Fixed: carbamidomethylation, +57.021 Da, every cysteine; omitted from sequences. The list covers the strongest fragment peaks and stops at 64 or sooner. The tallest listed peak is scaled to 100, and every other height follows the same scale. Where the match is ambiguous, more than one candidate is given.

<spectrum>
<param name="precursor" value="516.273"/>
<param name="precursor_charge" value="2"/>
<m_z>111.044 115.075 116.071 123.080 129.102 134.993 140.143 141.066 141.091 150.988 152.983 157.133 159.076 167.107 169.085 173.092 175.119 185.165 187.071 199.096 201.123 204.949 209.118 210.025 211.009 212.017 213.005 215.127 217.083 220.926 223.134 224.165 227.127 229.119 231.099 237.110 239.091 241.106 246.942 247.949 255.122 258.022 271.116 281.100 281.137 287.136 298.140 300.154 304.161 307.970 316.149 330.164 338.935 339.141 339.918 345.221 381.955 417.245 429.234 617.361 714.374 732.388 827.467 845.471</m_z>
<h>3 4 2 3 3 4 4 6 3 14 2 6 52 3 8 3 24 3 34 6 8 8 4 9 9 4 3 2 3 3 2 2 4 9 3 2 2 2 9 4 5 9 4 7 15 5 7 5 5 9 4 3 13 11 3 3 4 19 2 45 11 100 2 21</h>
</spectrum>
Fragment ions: y1 +R = 175.12; y2 +E = 304.16; y3 +I = 417.25; y5 +TV = 617.36; y6 +D = 732.39; y7 +I = 845.47; b2 +DA = 187.07; b3 +I = 300.15; y2-NH3 = 287.14; y6-H2O = 714.37; y7-H2O = 827.47; a2 = 159.08; internal TV = 201.12; internal DT = 217.08; internal ID = 229.12; internal DTV-H2O = 298.14; internal DTV = 316.15; internal IDT = 330.16; internal IDTV = 429.23
Putative IDs:
* DAIDTVIER | almost certain
Matched intensity: 61% | Bond coverage: 6 of 8 | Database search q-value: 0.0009 | Protein match: GTPase Der (der, Q31KP9) | Protein positions: 214-222 | Taxon: Synechococcus elongatus | Order not shown by the fragments: D1-A2, T5-V6

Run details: The biological source of the sample is Synechococcus elongatus PCC 7942 = FACHB-805. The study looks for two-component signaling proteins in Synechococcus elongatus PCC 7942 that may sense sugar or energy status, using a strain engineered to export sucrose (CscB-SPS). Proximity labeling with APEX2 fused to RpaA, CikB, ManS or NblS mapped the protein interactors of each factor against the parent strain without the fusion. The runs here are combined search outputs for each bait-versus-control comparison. Conditions of this sample: strain: PCC 7942; material: cells; genotype: sucrose export strain (CscB-SPS); extract: streptavidin-enriched biotinylated proteins; comparison: ManS-APEX2 bait versus parent strain without fusion. Protease used: trypsin. Run on Q Exactive. Fragment peaks have been charge-reduced to 1+ wherever their charge could be determined.